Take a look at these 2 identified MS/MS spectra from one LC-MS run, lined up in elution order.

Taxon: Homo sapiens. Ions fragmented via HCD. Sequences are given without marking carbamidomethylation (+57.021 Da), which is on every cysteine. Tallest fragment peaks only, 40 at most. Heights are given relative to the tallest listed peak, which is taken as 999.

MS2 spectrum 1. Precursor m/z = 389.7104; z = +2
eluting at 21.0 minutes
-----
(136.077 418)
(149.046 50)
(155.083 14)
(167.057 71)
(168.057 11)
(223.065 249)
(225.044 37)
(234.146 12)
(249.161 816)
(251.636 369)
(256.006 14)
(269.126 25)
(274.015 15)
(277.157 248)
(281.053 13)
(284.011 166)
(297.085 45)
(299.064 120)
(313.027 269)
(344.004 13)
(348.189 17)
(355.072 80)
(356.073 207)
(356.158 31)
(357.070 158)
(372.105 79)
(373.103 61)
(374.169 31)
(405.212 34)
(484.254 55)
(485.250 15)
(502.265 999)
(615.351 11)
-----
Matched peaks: 234.146 [y2 +SK] | 348.189 [y3 +N] | 405.212 [y4 +G] | 502.265 [y5 +P] | 251.636 [y5++] | 615.351 [y6 +L] | 277.157 [b2 +YL] | 484.254 [y5-H2O] | 249.161 [a2] | 155.083 [internal-PG] | 269.126 [internal-PGN] | 356.158 [internal-PGNS] | 136.077 [Imm-Y]
Likeliest peptide: YLPGNSK
Reliability: 0.99
Modifications: none | Intensity explained: 64% | Backbone bonds with an ion: 5 of 6 | Protein's organism: Homo sapiens

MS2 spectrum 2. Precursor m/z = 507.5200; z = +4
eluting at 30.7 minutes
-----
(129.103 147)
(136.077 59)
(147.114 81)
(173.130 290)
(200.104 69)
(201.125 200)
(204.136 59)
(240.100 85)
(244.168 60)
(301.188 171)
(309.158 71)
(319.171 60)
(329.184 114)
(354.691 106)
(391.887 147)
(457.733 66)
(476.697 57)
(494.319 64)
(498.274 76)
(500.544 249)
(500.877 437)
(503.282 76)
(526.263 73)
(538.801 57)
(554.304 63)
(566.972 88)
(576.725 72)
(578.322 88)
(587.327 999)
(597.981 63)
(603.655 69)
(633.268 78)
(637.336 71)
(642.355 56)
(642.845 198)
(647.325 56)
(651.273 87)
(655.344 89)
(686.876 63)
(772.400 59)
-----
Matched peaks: 147.114 [y1 +K] | 503.282 [y9++] | 538.801 [y10++ +A] | 587.327 [y11++ +P] | 391.887 [y11+++] | 686.876 [y13++ +AQ] | 566.972 [y17+++] | 201.125 [b2 +TV] | 329.184 [b3 +Q] | 655.344 [b7] | 129.103 [y1-H2O] | 578.322 [y11-H2O++] | 642.355 [y12-H2O++] | 642.845 [y12-NH3++] | 637.336 [b7-H2O] | 173.130 [a2] | 301.188 [a3] | 200.104 [internal-AQ] | 526.263 [internal-PGATAQ]
Likeliest peptide: TVQPGATAQPASSHSLPHIK
Reliability: 0.90
Modifications: none | Intensity explained: 61% | Backbone bonds with an ion: 7 of 19 | Protein's organism: Homo sapiens